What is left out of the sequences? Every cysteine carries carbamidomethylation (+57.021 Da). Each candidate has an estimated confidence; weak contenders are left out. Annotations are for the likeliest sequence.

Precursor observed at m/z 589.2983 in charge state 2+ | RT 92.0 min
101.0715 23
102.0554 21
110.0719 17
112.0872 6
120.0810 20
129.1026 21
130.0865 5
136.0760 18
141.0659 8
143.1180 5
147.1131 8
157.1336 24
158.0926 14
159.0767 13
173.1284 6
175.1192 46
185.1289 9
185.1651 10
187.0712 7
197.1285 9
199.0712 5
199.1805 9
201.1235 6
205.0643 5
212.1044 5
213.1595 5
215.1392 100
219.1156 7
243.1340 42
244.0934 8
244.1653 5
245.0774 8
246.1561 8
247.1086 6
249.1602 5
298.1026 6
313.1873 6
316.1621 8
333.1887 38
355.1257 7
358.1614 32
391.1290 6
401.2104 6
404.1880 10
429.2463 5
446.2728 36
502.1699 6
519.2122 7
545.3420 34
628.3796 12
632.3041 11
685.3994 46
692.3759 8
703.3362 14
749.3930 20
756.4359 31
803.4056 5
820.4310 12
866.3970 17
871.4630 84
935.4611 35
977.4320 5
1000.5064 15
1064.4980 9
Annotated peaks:
- 102.0554: imm(E)
- 112.0872: imm(R-NH3)
- 141.0659: SA-H2O internal
- 158.0926: y1-NH3
- 159.0767: SA internal
- 173.1284: IS-CO internal
- 175.1192: y1
- 185.1651: VI-CO internal
- 187.0712: DA internal
- 201.1235: IS internal
- 205.0643: GM[Oxidation] internal
- 213.1595: VI internal
- 215.1392: a2
- 243.1340: b2
- 244.0934: DAG internal
- 245.0774: ED internal
- 246.1561: y2
- 316.1621: y3-NH3
- 333.1887: y3
- 358.1614: b3
- 391.1290: DAGM[Oxidation] internal
- 429.2463: y4-NH3
- 446.2728: y4
- 545.3420: y5
- 628.3796: y6-CH4SO
- 685.3994: y7-CH4SO
- 692.3759: y6
- 749.3930: y7
- 756.4359: y8-CH4SO
- 803.4056: y8-NH3
- 820.4310: y8
- 871.4630: y9-CH4SO
- 935.4611: y9
- 1000.5064: y10-CH4SO
- 1064.4980: y10
Possible sequences:
1. LEDAGM[Oxidation]VISAR (confidence 99%)
Modified residues: oxidation on M6
Chemical formula: C48H84N14O18S
Mass error: +1.0 ppm
Intensity explained: 72%
Cleavages seen: 10 of 10
Protein: CTP synthase (pyrG, Q7WD72)
Location: 484-494
Precursor neutral mass: 1176.582 Da

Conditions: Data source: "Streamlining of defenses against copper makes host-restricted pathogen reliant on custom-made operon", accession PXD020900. The biological material was derived from Bordetella bronchiseptica. Recorded for this sample: material: cells; medium: Stainer-Scholte medium. The digest was prepared with trypsin. Source instrument: Q Exactive.